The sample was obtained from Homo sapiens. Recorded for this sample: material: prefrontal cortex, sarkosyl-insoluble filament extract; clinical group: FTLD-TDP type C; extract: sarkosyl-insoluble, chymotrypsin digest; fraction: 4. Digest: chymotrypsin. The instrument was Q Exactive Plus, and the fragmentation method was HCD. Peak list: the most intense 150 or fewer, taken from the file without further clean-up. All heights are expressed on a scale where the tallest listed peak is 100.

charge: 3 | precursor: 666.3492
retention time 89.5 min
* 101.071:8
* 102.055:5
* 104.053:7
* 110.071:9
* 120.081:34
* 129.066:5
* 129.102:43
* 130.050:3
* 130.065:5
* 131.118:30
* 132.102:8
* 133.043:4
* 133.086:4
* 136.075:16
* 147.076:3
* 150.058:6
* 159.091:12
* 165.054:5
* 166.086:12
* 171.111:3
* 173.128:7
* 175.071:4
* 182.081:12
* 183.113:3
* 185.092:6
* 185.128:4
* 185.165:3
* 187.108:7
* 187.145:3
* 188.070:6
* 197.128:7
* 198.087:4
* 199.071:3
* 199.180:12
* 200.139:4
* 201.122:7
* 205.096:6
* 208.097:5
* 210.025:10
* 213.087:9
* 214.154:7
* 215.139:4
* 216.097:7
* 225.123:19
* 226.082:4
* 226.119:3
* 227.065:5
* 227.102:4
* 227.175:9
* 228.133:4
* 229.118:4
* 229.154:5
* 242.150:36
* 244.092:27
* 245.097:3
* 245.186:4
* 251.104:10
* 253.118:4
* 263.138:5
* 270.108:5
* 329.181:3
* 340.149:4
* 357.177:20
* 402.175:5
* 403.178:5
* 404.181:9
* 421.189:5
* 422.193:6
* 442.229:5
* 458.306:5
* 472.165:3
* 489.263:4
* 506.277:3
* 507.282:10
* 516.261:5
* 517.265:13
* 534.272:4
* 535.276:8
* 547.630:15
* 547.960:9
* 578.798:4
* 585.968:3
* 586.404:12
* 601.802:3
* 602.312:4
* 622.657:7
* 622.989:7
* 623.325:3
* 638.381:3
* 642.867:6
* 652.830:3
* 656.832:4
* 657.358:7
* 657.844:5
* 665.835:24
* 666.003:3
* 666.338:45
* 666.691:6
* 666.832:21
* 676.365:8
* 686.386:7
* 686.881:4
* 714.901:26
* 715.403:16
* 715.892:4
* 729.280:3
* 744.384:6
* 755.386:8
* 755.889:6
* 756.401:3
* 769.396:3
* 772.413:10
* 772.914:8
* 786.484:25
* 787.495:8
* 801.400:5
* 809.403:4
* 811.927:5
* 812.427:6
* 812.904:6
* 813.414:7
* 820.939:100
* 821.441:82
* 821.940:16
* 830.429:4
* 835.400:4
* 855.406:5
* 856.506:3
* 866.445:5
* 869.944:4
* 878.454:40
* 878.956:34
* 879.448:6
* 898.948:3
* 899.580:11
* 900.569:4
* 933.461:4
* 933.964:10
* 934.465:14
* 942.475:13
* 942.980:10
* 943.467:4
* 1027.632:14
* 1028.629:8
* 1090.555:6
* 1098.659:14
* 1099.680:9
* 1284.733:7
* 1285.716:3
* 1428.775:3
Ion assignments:
132.102,y1
458.306,y4
586.404,y5
786.484,y7
899.580,y8
1027.632,y9
1098.659,y10
1284.733,y11
642.867,y11++
686.386,y12++
1428.775,y13
714.901,y13++
772.413,y14++
820.939,y15++
547.630,y15+++
878.454,y16++
585.968,y16+++
942.475,y17++
242.150,b2
357.177,b3
933.461,b17++
811.927,y15-H2O++
812.427,y15-NH3++
869.944,y16-NH3++
933.964,y17-NH3++
225.123,b2-NH3
340.149,b3-NH3
214.154,a2
329.181,a3
171.111,internal-AV
185.092,internal-DP-CO
185.128,internal-IA
213.087,internal-DP
216.097,internal-QD-CO
244.092,internal-QD
270.108,internal-PDG
402.175,internal-GSWA
442.229,internal-QIAE
101.071,imm. Q
102.055,imm. E
159.091,imm. W
245.097,internal-QD isotope
547.960,y15+++ isotope
686.881,y12++ isotope
715.403,y13++ isotope
772.914,y14++ isotope
821.441,y15++ isotope
821.940,y15++ 2nd isotope
878.956,y16++ isotope
934.465,y17-NH3++ isotope
942.980,y17++ isotope
1028.629,y9 isotope
Matches: {"IQDPDGSWAQIAEKRAVL": "99%"}
PTMs: none | Explained intensity: 51% | Bond coverage: 14 of 17 | Protein match: Immunoglobulin superfamily member 8 (IGSF8, Q969P0) | Measured neutral mass: 1996.026 Da